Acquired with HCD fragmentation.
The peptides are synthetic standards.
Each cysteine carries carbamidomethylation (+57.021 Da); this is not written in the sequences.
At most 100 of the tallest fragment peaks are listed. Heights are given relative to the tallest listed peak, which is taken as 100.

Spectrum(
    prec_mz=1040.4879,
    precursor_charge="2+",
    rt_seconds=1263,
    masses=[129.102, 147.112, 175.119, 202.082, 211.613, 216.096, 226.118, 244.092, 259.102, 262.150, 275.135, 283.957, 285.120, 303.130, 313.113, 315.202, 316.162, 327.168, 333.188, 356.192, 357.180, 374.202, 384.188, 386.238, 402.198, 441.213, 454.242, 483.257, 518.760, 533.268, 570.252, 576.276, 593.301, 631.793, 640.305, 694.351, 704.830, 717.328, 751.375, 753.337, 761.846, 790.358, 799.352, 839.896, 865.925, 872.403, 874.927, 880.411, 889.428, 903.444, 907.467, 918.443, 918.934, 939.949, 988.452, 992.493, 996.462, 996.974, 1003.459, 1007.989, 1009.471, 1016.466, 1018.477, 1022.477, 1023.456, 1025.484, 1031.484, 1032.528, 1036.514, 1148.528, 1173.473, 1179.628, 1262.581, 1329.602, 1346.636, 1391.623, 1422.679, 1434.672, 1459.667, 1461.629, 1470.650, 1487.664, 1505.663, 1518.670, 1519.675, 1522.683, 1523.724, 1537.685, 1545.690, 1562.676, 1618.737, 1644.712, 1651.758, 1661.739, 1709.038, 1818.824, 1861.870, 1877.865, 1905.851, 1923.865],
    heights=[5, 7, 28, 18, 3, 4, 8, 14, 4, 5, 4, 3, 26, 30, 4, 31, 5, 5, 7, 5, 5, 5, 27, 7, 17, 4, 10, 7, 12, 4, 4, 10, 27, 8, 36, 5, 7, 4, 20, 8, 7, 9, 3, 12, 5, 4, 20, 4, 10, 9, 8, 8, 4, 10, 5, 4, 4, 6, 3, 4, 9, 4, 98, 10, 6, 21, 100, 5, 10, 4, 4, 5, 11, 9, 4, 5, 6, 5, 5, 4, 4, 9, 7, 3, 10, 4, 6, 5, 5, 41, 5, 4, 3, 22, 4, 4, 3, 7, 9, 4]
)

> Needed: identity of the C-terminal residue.
R = arginine.

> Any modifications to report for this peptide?
No, none to report.

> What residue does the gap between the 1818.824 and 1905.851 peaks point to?
A gap of 87.027 fits serine (S), residue mass 87.032.

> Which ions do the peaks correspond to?
ion	m/z
y(1)	175.119
y(2)	262.150
y(3)	333.188
y(5)	593.301
y(6)	694.351
y(7)	751.375
y(8)	907.467
y(9)	1036.514
y(9)++	518.760
y(11)++	640.305
y(12)++	704.830
y(13)	1522.683
y(13)++	761.846
y(14)++	790.358
y(15)++	839.896
y(16)++	889.428
y(17)++	939.949
y(18)++	996.974
b(2)	202.082
b(3)	303.130
b(4)	402.198
b(12)	1329.602
b(14)	1487.664
b(17)	1818.824
b(18)	1905.851
y(3)-NH3	316.162
y(5)-NH3	576.276
y(10)-NH3	1148.528
y(11)-NH3	1262.581
y(11)-NH3++	631.793
y(12)-NH3	1391.623
y(13)-NH3	1505.663
y(13)-NH3++	753.337
y(14)-NH3	1562.676
y(15)-NH3	1661.739
y(17)-NH3	1861.870
y(18)-NH3++	988.452
b(3)-H2O	285.120
b(4)-H2O	384.188
b(5)-H2O	483.257
b(14)-NH3	1470.650
a(3)	275.135
a(4)	374.202
a(14)	1459.667
a(18)	1877.865
parent-H2O++	1031.484
int. NT	216.096
int. NE	244.092

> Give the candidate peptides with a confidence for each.
SNTVVGNENEERGTPYASR
Conf.: secure

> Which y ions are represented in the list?
y1, y2, y3, y5, y6, y7, y8, y9, y11, y12, y13, y14, y15, y16, y17 and y18.

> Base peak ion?
m/z 1031.484 is labelled parent-H2O++, which refers to the whole peptide after loss of water.

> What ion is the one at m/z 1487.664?
That peak, m/z 1487.664, is b(14): the first 14 residues (SNTVVGNENEERGT), charge 1+.